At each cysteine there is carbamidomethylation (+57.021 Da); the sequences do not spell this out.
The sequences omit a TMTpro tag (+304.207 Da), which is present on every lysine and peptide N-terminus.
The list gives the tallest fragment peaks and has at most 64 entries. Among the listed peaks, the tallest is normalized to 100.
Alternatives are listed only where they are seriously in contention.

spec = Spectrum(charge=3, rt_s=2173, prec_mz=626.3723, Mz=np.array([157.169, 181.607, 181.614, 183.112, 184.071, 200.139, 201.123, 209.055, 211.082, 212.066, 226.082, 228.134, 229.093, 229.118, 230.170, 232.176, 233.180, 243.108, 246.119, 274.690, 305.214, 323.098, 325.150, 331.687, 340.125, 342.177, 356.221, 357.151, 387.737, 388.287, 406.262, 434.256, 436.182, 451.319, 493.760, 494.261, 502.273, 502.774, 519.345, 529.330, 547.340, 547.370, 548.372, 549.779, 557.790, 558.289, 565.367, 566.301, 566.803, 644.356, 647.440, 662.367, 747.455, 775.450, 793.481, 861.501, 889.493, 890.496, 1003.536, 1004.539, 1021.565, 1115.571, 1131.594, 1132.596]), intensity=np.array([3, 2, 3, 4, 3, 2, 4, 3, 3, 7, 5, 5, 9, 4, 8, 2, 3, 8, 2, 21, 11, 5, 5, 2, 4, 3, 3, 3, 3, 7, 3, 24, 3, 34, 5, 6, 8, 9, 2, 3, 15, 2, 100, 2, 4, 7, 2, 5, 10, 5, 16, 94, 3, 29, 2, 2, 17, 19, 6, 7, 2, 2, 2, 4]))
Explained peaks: 451.319: y(1)+ +K, 548.372: y(2)+ +P, 274.690: y(2)++, 647.440: y(3)+ +V, 434.256: b(1)+ +E, 547.340: b(2)+ +L, 662.367: b(3)+ +D, 775.450: b(4)+ +I, 889.493: b(5)+ +N, 1003.536: b(6)+ +N, 1131.594: b(7)+ +Q, 529.330: b(2)-H2O+, 644.356: b(3)-H2O+, 406.262: a(1)+, 519.345: a(2)+, 747.455: a(4)+, 861.501: a(5)+, 200.139: int IN-CO, 201.123: int LD-CO, 228.134: int IN, 229.093: int NN, 229.118: int LD, 243.108: int NQ, 342.177: int INN, 357.151: int NNQ, 305.214: whole tag, 890.496: b(5)+ 13C, 1004.539: b(6)+ 13C
Shortlist:
#1 ELDINNQVVPK	0.99
Modified residues: only the fixed ones; Calculated mass: 1876.0915 Da; Precursor error: +1.9 ppm; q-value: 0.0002; From protein: Protein GOLM2 (GOLM2, Q6P4E1); Species: Homo sapiens; Precursor neutral mass: 1876.095 Da; Residues the ladder does not order: none

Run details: The sample under study is from Homo sapiens. Conditions of this sample: material: Merkel cell carcinoma cells. enzyme=trypsin. Fragmentation was carried out by HCD, with Orbitrap Eclipse as the instrument.